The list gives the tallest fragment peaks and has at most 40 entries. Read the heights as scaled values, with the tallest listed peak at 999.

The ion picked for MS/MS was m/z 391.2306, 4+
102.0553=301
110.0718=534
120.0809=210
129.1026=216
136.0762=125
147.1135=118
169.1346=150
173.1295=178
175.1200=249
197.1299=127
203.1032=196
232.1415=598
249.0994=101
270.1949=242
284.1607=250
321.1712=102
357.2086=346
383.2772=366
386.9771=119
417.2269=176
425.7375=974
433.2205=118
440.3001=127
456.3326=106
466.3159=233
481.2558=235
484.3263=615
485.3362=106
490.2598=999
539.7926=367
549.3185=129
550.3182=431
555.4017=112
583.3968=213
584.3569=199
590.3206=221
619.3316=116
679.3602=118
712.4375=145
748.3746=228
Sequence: RLITVEHIRPDGR
How sure: confident
Modified residues: none; Monoisotopic mass: 1560.8849 Da; Share of listed intensity explained: 71%; Cleavages seen: 8 of 12; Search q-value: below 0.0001; Protein match: Polyribonucleotide nucleotidyltransferase (pnp, A0A8S0WH99); Position in protein: 312-324; Species: Acididesulfobacillus acetoxydans; Neutral mass: 1560.893 Da; Order not shown by the fragments: R1-L2, I8-D11
Fragment annotation:
ion	m/z
y1	175.1200
y2	232.1415
y6++	357.2086
y7++	425.7375
y7+++	284.1607
y8++	490.2598
y9++	539.7926
y10++	590.3206
b2	270.1949
b3	383.2772
b4	484.3263
b5	583.3968
b6	712.4375
y7-NH3++	417.2269
y8-H2O++	481.2558
b4-H2O	466.3159
a4	456.3326
a5	555.4017
precursor-NH3++++	386.9771
immonium E	102.0553
immonium H	110.0718

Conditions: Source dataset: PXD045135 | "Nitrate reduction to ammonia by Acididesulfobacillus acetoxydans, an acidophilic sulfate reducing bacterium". Organism: Acididesulfobacillus acetoxydans. The sample: strain: DSM 29876; material: cells; medium: anoxic basal medium with glycerol and yeast extract; time: mid-exponential phase; treatment: sulfate as electron acceptor (20 mM sulfate). The digesting enzyme was trypsin. For these measurements the instrument was Orbitrap Exploris 480 and fragmentation was done by HCD.